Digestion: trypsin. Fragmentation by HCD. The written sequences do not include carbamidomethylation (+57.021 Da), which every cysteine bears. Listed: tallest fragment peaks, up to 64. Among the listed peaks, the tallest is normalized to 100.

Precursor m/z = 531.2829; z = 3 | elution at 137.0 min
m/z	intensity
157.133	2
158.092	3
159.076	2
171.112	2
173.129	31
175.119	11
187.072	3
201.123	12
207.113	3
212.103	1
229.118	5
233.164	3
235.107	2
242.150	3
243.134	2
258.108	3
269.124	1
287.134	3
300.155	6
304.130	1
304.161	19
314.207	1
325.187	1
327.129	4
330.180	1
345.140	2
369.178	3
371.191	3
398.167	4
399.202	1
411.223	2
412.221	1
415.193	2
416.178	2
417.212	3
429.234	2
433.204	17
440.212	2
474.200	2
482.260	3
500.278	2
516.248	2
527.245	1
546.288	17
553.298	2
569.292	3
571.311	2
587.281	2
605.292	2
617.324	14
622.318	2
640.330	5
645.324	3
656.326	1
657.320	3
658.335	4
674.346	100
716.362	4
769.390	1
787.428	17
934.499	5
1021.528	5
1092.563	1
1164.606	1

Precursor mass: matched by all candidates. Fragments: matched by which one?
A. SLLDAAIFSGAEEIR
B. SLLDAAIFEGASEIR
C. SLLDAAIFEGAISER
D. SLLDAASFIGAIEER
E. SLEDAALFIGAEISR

D, which is SLLDAASFIGAIEER.

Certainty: 99%
Ion assignments:
158.092 → y1-17
159.076 → int AS
171.112 → int IG
173.129 → a2
175.119 → y1
187.072 → int DA
201.123 → b2
207.113 → int SF-28
229.118 → int LD
235.107 → int SF
242.150 → int IGA
243.134 → int IE
258.108 → int DAA
287.134 → y2-17
300.155 → int LDA
304.161 → y2
314.207 → b3
345.140 → int DAAS
371.191 → int LDAA
411.223 → b4-18
415.193 → y3-18
416.178 → y3-17
429.234 → b4
433.204 → y3
482.260 → b5-18
546.288 → y4
553.298 → b6-18
571.311 → b6
617.324 → y5
640.330 → b7-18
657.320 → y6-17
658.335 → b7
674.346 → y6
787.428 → y7
934.499 → y8
1021.528 → y9
1092.563 → y10